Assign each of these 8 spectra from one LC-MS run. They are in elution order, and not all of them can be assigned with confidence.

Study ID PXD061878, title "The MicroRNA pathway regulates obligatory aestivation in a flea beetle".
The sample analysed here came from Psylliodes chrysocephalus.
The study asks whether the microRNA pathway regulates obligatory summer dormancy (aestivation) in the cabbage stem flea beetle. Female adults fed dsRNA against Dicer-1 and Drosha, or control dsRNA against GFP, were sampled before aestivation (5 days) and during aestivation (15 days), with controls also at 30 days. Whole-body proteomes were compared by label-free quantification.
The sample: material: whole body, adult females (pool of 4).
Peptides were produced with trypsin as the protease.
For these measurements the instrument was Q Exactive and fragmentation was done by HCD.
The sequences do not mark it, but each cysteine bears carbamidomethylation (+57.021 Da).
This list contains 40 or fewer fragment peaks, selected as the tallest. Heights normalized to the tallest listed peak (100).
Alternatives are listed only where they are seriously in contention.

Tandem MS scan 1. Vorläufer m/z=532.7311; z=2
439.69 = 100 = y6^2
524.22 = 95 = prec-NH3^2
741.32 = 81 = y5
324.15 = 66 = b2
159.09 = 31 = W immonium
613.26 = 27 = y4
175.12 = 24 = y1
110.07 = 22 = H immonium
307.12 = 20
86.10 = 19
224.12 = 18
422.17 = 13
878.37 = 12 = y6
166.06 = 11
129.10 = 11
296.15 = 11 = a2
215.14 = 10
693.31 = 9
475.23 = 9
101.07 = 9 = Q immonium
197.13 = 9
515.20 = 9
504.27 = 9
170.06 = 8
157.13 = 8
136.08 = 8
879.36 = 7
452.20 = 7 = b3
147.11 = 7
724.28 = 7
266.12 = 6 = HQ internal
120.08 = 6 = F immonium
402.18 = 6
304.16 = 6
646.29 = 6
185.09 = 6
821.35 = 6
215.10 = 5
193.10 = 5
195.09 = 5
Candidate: WHQMCFR [98%]

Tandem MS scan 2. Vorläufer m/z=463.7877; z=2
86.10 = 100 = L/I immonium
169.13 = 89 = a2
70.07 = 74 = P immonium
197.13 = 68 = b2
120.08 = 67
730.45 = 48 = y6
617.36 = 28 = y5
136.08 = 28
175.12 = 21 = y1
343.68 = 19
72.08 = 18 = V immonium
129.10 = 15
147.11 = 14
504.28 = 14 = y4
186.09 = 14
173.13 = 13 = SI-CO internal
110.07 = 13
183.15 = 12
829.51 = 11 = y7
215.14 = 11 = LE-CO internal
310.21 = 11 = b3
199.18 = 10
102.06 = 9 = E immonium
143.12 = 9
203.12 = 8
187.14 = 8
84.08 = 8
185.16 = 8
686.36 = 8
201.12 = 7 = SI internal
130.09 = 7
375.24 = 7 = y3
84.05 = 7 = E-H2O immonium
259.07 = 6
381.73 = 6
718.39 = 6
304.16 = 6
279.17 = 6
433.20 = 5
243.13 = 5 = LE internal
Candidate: PVILESIR [99%]

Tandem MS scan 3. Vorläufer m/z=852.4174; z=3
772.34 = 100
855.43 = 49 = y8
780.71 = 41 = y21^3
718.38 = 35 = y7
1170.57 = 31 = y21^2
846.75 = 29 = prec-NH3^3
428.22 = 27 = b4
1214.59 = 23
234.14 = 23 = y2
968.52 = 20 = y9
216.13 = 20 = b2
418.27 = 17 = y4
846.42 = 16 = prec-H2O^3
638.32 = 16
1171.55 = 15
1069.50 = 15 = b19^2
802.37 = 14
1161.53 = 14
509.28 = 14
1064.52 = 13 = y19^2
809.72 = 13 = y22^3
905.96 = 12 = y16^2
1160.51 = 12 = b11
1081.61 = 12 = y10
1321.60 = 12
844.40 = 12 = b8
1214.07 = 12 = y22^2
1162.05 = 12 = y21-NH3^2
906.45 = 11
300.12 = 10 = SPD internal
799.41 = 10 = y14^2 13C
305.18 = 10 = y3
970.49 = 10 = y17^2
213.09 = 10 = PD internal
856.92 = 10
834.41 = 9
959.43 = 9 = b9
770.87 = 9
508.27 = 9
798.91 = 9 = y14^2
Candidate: KSPDSTEVDSNWQLIHGQDLASK [99%]

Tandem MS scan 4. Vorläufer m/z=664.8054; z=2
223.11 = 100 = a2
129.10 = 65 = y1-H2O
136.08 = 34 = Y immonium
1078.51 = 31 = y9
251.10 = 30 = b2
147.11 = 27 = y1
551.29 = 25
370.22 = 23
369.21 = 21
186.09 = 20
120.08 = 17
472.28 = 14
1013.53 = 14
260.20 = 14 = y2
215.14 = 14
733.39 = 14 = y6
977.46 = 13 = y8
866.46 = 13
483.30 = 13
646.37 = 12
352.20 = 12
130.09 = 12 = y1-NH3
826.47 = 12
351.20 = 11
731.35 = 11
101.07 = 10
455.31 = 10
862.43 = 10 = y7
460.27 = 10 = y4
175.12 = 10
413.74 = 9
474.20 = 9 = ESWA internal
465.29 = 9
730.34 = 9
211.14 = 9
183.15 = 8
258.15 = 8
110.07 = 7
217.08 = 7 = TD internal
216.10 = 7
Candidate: SYTDESWAELK [99%]

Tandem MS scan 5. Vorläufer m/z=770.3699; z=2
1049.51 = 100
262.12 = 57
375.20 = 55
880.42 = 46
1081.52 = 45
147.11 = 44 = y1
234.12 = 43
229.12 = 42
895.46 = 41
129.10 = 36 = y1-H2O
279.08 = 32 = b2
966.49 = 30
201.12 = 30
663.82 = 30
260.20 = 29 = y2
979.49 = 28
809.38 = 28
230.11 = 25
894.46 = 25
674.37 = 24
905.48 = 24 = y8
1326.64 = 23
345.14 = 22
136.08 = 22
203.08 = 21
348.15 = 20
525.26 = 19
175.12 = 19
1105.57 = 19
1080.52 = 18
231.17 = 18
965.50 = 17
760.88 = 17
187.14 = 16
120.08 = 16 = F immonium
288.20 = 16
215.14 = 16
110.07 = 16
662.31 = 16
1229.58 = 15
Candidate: M[Oxidation]MENINNFQAAIK [55%]; else MM[Oxidation]ENINNFQAAIK [30%]
Localization is not certain.
Another precursor seems to contribute: ITPSYVAFTAEGER, 2+, precursor 770.89. Ions: y1 175.12, b2 215.14, y6 662.31, y7 809.38, y8 880.42, y9 979.49, y11 1229.58, y12 1326.64

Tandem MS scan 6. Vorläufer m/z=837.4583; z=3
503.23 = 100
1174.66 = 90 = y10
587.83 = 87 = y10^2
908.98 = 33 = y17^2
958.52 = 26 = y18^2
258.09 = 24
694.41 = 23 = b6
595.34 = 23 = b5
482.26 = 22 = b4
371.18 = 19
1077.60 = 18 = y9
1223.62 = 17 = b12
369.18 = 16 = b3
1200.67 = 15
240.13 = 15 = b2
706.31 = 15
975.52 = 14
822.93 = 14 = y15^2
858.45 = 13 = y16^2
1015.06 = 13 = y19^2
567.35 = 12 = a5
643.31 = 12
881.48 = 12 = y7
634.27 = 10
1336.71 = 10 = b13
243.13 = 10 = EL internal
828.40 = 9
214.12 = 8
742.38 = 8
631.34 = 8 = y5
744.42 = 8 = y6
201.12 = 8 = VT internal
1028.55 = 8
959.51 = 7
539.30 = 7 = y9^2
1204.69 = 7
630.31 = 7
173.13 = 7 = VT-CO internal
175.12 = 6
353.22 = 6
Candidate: [Gln->pyro-Glu]-QKELLVTAGGENIPPVHIEQQVK [99%]

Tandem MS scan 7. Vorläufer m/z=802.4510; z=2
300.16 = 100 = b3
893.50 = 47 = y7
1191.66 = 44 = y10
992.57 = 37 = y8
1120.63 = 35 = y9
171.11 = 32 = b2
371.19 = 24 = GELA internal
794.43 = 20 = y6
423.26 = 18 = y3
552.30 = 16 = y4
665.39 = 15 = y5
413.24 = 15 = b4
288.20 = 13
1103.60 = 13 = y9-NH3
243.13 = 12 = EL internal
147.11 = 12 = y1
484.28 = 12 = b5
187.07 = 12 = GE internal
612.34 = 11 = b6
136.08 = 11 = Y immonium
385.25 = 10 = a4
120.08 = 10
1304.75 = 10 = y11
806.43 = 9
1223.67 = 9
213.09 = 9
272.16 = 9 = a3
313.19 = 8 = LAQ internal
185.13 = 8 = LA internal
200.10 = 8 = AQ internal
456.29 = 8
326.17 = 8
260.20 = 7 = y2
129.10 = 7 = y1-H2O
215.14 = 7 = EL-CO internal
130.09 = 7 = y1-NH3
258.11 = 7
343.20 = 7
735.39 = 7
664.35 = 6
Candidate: LGELAQVVELEYLK [99%]

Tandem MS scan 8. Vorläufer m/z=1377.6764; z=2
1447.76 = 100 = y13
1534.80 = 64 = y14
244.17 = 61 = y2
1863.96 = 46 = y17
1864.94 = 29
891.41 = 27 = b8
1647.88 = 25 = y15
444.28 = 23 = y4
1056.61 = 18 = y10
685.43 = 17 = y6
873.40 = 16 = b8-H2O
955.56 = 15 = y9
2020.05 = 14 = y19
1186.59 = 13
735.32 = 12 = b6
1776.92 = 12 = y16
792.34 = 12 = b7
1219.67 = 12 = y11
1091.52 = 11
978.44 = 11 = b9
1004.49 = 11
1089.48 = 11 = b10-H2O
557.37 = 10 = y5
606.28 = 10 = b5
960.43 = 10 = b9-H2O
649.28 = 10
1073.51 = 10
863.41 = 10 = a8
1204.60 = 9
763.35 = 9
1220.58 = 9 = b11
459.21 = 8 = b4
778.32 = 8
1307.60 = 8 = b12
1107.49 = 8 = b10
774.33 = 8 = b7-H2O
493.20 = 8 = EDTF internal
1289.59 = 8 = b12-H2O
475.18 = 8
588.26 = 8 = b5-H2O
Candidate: LEDTFEGVSELSPMYTGNVQISIPK [99%]